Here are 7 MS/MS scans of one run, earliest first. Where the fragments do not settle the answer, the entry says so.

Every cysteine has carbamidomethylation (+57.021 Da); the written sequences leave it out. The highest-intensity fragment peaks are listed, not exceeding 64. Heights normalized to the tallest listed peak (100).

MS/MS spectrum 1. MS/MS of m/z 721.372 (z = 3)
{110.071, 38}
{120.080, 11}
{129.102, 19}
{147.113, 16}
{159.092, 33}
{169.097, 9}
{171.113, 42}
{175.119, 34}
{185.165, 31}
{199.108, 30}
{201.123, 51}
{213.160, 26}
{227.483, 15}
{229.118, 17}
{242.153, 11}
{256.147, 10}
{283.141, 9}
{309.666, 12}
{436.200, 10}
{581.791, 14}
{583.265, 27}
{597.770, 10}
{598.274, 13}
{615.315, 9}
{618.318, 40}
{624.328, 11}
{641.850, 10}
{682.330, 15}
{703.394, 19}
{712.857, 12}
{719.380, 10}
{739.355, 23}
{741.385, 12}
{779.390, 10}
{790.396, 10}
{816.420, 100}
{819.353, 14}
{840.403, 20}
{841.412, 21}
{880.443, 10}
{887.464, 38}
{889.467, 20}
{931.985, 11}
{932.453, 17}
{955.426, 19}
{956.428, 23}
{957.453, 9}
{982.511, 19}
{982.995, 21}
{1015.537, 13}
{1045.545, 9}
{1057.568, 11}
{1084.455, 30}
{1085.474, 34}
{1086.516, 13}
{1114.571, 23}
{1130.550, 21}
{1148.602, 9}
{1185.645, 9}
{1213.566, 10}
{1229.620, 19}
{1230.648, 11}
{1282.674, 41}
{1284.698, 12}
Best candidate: TPWGLSTHPAGGLAPTPSTGTR, leaning
Annotated peaks:
{110.071, 38} = immonium H
{120.080, 11} = unknown
{129.102, 19} = unknown
{147.113, 16} = unknown
{159.092, 33} = immonium W
{169.097, 9} = int. PA
{171.113, 42} = a2
{175.119, 34} = y1
{185.165, 31} = unknown
{199.108, 30} = b2
{201.123, 51} = int. LS
{213.160, 26} = unknown
{227.483, 15} = unknown
{229.118, 17} = unknown
{242.153, 11} = int. GLA
{256.147, 10} = unknown
{283.141, 9} = int. PAGG
{309.666, 12} = y6++
{436.200, 10} = unknown
{581.791, 14} = b12++
{583.265, 27} = unknown
{597.770, 10} = unknown
{598.274, 13} = unknown
{615.315, 9} = unknown
{618.318, 40} = y6
{624.328, 11} = b6-H2O
{641.850, 10} = y14++
{682.330, 15} = unknown
{703.394, 19} = unknown
{712.857, 12} = unknown
{719.380, 10} = y7
{739.355, 23} = unknown
{741.385, 12} = unknown
{779.390, 10} = unknown
{790.396, 10} = unknown
{816.420, 100} = y8
{819.353, 14} = unknown
{840.403, 20} = unknown
{841.412, 21} = unknown
{880.443, 10} = b8
{887.464, 38} = y9
{889.467, 20} = y19++
{931.985, 11} = unknown
{932.453, 17} = unknown
{955.426, 19} = unknown
{956.428, 23} = unknown
{957.453, 9} = unknown
{982.511, 19} = y20++
{982.995, 21} = unknown
{1015.537, 13} = unknown
{1045.545, 9} = unknown
{1057.568, 11} = y11
{1084.455, 30} = unknown
{1085.474, 34} = unknown
{1086.516, 13} = unknown
{1114.571, 23} = y12
{1130.550, 21} = unknown
{1148.602, 9} = unknown
{1185.645, 9} = y13
{1213.566, 10} = unknown
{1229.620, 19} = unknown
{1230.648, 11} = unknown
{1282.674, 41} = y14
{1284.698, 12} = unknown

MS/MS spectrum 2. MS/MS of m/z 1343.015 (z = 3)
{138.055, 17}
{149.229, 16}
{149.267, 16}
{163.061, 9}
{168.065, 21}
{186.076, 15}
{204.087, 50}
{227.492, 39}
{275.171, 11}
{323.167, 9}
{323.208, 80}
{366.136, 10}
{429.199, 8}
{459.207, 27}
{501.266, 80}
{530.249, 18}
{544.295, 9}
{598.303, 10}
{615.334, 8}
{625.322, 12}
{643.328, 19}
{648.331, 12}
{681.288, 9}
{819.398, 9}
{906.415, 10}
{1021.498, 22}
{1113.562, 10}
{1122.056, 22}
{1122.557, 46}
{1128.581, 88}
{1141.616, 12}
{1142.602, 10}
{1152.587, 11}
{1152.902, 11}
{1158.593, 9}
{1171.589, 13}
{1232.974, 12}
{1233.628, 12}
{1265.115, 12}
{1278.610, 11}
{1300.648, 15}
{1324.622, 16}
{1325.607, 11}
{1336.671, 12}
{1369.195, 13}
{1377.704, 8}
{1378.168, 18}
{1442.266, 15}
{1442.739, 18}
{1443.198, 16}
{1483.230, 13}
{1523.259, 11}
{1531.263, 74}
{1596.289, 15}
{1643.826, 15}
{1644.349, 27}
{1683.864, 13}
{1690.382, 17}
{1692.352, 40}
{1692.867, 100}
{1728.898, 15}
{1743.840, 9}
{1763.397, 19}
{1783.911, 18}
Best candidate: LTDELAPPKPPLPEGEVPPPRPPPPEEKDEEFPEQK isolated at M+1, doubtful
Annotated peaks:
{138.055, 17} = unknown
{149.229, 16} = unknown
{149.267, 16} = unknown
{163.061, 9} = unknown
{168.065, 21} = unknown
{186.076, 15} = unknown
{204.087, 50} = unknown
{227.492, 39} = unknown
{275.171, 11} = y2
{323.167, 9} = unknown
{323.208, 80} = int. PPK
{366.136, 10} = unknown
{429.199, 8} = int. DELA
{459.207, 27} = b4
{501.266, 80} = y4
{530.249, 18} = unknown
{544.295, 9} = unknown
{598.303, 10} = unknown
{615.334, 8} = a6
{625.322, 12} = b6-H2O
{643.328, 19} = b6
{648.331, 12} = y5
{681.288, 9} = unknown
{819.398, 9} = unknown
{906.415, 10} = y7
{1021.498, 22} = unknown
{1113.562, 10} = unknown
{1122.056, 22} = y19++
{1122.557, 46} = y19++ isotope
{1128.581, 88} = unknown
{1141.616, 12} = b11-H2O
{1142.602, 10} = b11-NH3
{1152.587, 11} = unknown
{1152.902, 11} = unknown
{1158.593, 9} = unknown
{1171.589, 13} = y20++
{1232.974, 12} = unknown
{1233.628, 12} = unknown
{1265.115, 12} = unknown
{1278.610, 11} = unknown
{1300.648, 15} = unknown
{1324.622, 16} = unknown
{1325.607, 11} = unknown
{1336.671, 12} = p-H2O+++
{1369.195, 13} = unknown
{1377.704, 8} = unknown
{1378.168, 18} = unknown
{1442.266, 15} = unknown
{1442.739, 18} = unknown
{1443.198, 16} = unknown
{1483.230, 13} = unknown
{1523.259, 11} = unknown
{1531.263, 74} = y27++
{1596.289, 15} = unknown
{1643.826, 15} = y29++
{1644.349, 27} = unknown
{1683.864, 13} = y30-NH3++
{1690.382, 17} = unknown
{1692.352, 40} = y30++
{1692.867, 100} = y30++ isotope
{1728.898, 15} = unknown
{1743.840, 9} = unknown
{1763.397, 19} = b32++
{1783.911, 18} = unknown

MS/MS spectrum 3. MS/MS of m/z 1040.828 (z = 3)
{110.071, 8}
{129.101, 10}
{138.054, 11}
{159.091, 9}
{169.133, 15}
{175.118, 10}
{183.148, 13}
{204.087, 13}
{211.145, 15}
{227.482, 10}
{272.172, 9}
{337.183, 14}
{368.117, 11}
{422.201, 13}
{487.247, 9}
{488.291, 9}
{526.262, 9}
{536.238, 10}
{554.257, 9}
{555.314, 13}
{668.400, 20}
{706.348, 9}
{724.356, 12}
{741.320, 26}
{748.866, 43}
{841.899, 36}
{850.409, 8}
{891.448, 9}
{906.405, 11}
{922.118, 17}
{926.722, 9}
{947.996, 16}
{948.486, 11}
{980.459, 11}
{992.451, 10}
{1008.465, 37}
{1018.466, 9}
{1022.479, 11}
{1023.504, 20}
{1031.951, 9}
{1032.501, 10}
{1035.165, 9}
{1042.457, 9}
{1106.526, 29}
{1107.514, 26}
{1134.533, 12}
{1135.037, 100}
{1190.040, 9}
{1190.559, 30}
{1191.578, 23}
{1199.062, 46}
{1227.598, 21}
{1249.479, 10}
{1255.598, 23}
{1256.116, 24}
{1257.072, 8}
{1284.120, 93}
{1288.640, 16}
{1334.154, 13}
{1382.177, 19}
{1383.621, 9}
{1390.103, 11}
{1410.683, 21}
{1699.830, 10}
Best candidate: no reliable match

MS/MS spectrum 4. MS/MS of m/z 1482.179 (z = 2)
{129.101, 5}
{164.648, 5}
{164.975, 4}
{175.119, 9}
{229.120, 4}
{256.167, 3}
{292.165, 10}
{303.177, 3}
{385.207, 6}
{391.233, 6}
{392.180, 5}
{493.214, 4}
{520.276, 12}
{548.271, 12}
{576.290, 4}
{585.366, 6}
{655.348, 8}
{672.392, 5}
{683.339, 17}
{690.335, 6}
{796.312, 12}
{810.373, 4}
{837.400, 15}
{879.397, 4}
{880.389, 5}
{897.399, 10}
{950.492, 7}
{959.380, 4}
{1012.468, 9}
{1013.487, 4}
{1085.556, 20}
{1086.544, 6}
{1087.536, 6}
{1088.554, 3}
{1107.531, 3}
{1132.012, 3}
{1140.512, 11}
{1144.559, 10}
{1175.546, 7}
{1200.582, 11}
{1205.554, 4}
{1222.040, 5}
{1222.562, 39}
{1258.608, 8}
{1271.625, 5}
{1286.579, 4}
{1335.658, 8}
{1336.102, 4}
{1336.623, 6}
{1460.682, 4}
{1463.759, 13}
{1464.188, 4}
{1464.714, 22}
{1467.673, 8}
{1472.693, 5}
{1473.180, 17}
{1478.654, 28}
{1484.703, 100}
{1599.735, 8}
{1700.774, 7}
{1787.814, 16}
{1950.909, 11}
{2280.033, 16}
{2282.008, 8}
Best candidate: YKVEYPTMYSTDPENGHIFNCIQR isolated at M+1, confident
Theoretical neutral mass: 2961.3426 Da; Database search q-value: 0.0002
Annotated peaks:
{129.101, 5} = unknown
{164.648, 5} = unknown
{164.975, 4} = unknown
{175.119, 9} = y1
{229.120, 4} = int. VE
{256.167, 3} = unknown
{292.165, 10} = b2
{303.177, 3} = y2
{385.207, 6} = unknown
{391.233, 6} = b3
{392.180, 5} = int. VEY
{493.214, 4} = int. YPTM
{520.276, 12} = b4
{548.271, 12} = unknown
{576.290, 4} = y4
{585.366, 6} = unknown
{655.348, 8} = a5
{672.392, 5} = unknown
{683.339, 17} = b5
{690.335, 6} = y5
{796.312, 12} = unknown
{810.373, 4} = unknown
{837.400, 15} = y6
{879.397, 4} = unknown
{880.389, 5} = unknown
{897.399, 10} = unknown
{950.492, 7} = y7
{959.380, 4} = unknown
{1012.468, 9} = b8
{1013.487, 4} = unknown
{1085.556, 20} = unknown
{1086.544, 6} = unknown
{1087.536, 6} = y8
{1088.554, 3} = unknown
{1107.531, 3} = unknown
{1132.012, 3} = y19-NH3++
{1140.512, 11} = y19++
{1144.559, 10} = y9
{1175.546, 7} = b9
{1200.582, 11} = unknown
{1205.554, 4} = unknown
{1222.040, 5} = y20++
{1222.562, 39} = unknown
{1258.608, 8} = y10
{1271.625, 5} = unknown
{1286.579, 4} = y21++
{1335.658, 8} = unknown
{1336.102, 4} = y22++
{1336.623, 6} = unknown
{1460.682, 4} = unknown
{1463.759, 13} = unknown
{1464.188, 4} = unknown
{1464.714, 22} = unknown
{1467.673, 8} = y12-NH3
{1472.693, 5} = p-H2O++
{1473.180, 17} = p-NH3++
{1478.654, 28} = b12
{1484.703, 100} = y12
{1599.735, 8} = y13
{1700.774, 7} = y14
{1787.814, 16} = y15
{1950.909, 11} = unknown
{2280.033, 16} = y19
{2282.008, 8} = unknown

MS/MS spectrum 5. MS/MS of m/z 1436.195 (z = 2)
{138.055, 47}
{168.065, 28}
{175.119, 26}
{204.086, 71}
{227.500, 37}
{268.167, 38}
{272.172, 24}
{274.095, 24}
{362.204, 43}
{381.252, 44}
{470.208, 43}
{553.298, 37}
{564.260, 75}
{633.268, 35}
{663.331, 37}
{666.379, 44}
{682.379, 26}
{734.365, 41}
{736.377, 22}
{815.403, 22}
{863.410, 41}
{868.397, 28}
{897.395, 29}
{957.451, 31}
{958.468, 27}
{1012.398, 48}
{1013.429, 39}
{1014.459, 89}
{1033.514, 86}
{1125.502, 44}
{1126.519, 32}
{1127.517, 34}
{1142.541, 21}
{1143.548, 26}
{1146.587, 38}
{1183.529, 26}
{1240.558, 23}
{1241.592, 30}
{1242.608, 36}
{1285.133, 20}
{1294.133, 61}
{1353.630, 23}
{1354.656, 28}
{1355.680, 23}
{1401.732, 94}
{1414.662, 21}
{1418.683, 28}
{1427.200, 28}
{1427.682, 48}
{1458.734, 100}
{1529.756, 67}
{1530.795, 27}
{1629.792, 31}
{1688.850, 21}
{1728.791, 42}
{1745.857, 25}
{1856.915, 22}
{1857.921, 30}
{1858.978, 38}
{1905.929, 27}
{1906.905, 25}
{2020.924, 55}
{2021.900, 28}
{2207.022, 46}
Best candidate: SLGPHSCSAN[+0.9840]GLGLYLVQGPNLYCYK isolated at M+2, leaning; or SLGPHSCSANGLGLYLVQGPNLYCYK isolated at M+3, doubtful
Source protein: Hemopexin (HPX, Q3SZV7); Taxon: Bos taurus
Annotated peaks, taking the likeliest candidate:
{138.055, 47} = unknown
{168.065, 28} = unknown
{175.119, 26} = unknown
{204.086, 71} = unknown
{227.500, 37} = unknown
{268.167, 38} = unknown
{272.172, 24} = unknown
{274.095, 24} = unknown
{362.204, 43} = unknown
{381.252, 44} = unknown
{470.208, 43} = y3
{553.298, 37} = unknown
{564.260, 75} = unknown
{633.268, 35} = y4
{663.331, 37} = unknown
{666.379, 44} = unknown
{682.379, 26} = unknown
{734.365, 41} = unknown
{736.377, 22} = unknown
{815.403, 22} = unknown
{863.410, 41} = unknown
{868.397, 28} = unknown
{897.395, 29} = b9
{957.451, 31} = y7
{958.468, 27} = unknown
{1012.398, 48} = b10
{1013.429, 39} = unknown
{1014.459, 89} = y8
{1033.514, 86} = unknown
{1125.502, 44} = y9-NH3
{1126.519, 32} = unknown
{1127.517, 34} = unknown
{1142.541, 21} = y9
{1143.548, 26} = y9 isotope
{1146.587, 38} = unknown
{1183.529, 26} = unknown
{1240.558, 23} = unknown
{1241.592, 30} = y10
{1242.608, 36} = unknown
{1285.133, 20} = unknown
{1294.133, 61} = unknown
{1353.630, 23} = b25-NH3++
{1354.656, 28} = y11
{1355.680, 23} = unknown
{1401.732, 94} = unknown
{1414.662, 21} = unknown
{1418.683, 28} = unknown
{1427.200, 28} = unknown
{1427.682, 48} = unknown
{1458.734, 100} = unknown
{1529.756, 67} = unknown
{1530.795, 27} = unknown
{1629.792, 31} = unknown
{1688.850, 21} = unknown
{1728.791, 42} = unknown
{1745.857, 25} = unknown
{1856.915, 22} = unknown
{1857.921, 30} = y16
{1858.978, 38} = unknown
{1905.929, 27} = unknown
{1906.905, 25} = unknown
{2020.924, 55} = unknown
{2021.900, 28} = unknown
{2207.022, 46} = unknown

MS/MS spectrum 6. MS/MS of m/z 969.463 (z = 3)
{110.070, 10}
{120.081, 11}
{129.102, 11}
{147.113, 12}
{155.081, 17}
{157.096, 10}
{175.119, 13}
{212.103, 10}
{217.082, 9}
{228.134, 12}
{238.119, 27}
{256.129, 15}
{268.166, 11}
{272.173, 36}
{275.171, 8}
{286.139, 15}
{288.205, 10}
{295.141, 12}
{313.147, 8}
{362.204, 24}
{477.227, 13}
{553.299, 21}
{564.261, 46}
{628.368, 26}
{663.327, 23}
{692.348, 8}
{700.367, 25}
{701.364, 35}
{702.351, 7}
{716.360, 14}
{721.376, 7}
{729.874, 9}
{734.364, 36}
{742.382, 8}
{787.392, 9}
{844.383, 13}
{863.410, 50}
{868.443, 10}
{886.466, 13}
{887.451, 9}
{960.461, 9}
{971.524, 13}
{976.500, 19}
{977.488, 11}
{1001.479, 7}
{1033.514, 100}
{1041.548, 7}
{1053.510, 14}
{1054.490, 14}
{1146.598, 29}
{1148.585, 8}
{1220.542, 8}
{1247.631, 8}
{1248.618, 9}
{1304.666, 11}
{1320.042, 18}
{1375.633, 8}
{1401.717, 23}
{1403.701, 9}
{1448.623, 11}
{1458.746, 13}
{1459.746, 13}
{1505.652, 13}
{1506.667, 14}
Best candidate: VGEPGLFSVDCSEAGPGTLGLEAVSDSGAK, leaning
Annotated peaks:
{110.070, 10} = unknown
{120.081, 11} = immonium F
{129.102, 11} = a2
{147.113, 12} = y1
{155.081, 17} = int. PG
{157.096, 10} = b2
{175.119, 13} = unknown
{212.103, 10} = int. GPG
{217.082, 9} = int. SE
{228.134, 12} = unknown
{238.119, 27} = int. PGT-H2O
{256.129, 15} = int. PGT
{268.166, 11} = int. PGL
{272.173, 36} = unknown
{275.171, 8} = y3
{286.139, 15} = b3
{288.205, 10} = unknown
{295.141, 12} = unknown
{313.147, 8} = unknown
{362.204, 24} = y4
{477.227, 13} = y5
{553.299, 21} = b6
{564.261, 46} = y6
{628.368, 26} = unknown
{663.327, 23} = y7
{692.348, 8} = y15-H2O++
{700.367, 25} = b7
{701.364, 35} = y15++
{702.351, 7} = unknown
{716.360, 14} = y8-H2O
{721.376, 7} = unknown
{729.874, 9} = y16++
{734.364, 36} = y8
{742.382, 8} = unknown
{787.392, 9} = b8
{844.383, 13} = unknown
{863.410, 50} = y9
{868.443, 10} = b9-H2O
{886.466, 13} = b9
{887.451, 9} = unknown
{960.461, 9} = unknown
{971.524, 13} = unknown
{976.500, 19} = y10
{977.488, 11} = unknown
{1001.479, 7} = b10
{1033.514, 100} = y11
{1041.548, 7} = unknown
{1053.510, 14} = unknown
{1054.490, 14} = unknown
{1146.598, 29} = y12
{1148.585, 8} = unknown
{1220.542, 8} = unknown
{1247.631, 8} = y13
{1248.618, 9} = unknown
{1304.666, 11} = y14
{1320.042, 18} = unknown
{1375.633, 8} = y28++
{1401.717, 23} = y15
{1403.701, 9} = unknown
{1448.623, 11} = b14
{1458.746, 13} = y16
{1459.746, 13} = y16 isotope
{1505.652, 13} = b15
{1506.667, 14} = b15 isotope

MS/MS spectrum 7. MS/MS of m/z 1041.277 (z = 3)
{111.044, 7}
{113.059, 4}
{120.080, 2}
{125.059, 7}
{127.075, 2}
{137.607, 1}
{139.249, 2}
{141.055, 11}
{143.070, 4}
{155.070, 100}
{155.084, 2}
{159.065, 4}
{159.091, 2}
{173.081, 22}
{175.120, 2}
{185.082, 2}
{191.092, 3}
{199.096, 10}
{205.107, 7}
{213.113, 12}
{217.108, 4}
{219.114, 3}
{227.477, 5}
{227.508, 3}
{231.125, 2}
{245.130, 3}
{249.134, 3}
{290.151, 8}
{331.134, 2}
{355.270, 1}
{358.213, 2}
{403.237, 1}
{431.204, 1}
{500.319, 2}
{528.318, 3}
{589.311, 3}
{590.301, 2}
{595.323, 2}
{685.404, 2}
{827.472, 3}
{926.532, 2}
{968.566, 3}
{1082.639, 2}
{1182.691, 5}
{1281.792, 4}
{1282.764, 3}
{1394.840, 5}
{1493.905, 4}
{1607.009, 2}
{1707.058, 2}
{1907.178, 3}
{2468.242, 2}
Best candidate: FAALWPFLGIVAEVLVLVTIIFIYEKR isolated at M+1, fairly confident
Theoretical neutral mass: 3119.8191 Da; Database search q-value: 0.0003; Source protein: Basigin (BSG, A0AAA9SSZ2); Taxon: Bos taurus
Annotated peaks:
{111.044, 7} = unknown
{113.059, 4} = unknown
{120.080, 2} = immonium F
{125.059, 7} = unknown
{127.075, 2} = unknown
{137.607, 1} = unknown
{139.249, 2} = unknown
{141.055, 11} = unknown
{143.070, 4} = unknown
{155.070, 100} = unknown
{155.084, 2} = unknown
{159.065, 4} = unknown
{159.091, 2} = immonium W
{173.081, 22} = unknown
{175.120, 2} = y1
{185.082, 2} = unknown
{191.092, 3} = unknown
{199.096, 10} = unknown
{205.107, 7} = unknown
{213.113, 12} = unknown
{217.108, 4} = unknown
{219.114, 3} = b2
{227.477, 5} = unknown
{227.508, 3} = unknown
{231.125, 2} = unknown
{245.130, 3} = unknown
{249.134, 3} = unknown
{290.151, 8} = b3
{331.134, 2} = unknown
{355.270, 1} = unknown
{358.213, 2} = unknown
{403.237, 1} = b4
{431.204, 1} = unknown
{500.319, 2} = unknown
{528.318, 3} = unknown
{589.311, 3} = b5
{590.301, 2} = unknown
{595.323, 2} = y4
{685.404, 2} = unknown
{827.472, 3} = unknown
{926.532, 2} = unknown
{968.566, 3} = y7
{1082.639, 2} = unknown
{1182.691, 5} = y9
{1281.792, 4} = unknown
{1282.764, 3} = unknown
{1394.840, 5} = y11
{1493.905, 4} = y12
{1607.009, 2} = y13
{1707.058, 2} = unknown
{1907.178, 3} = unknown
{2468.242, 2} = unknown

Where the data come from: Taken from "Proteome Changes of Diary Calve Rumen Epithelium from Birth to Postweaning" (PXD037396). Sample: Bos taurus. Conditions of this sample: strain: Holstein; material: rumen epithelium. Cleavage enzyme: trypsin. How were the spectra acquired? On Q Exactive HF, using HCD.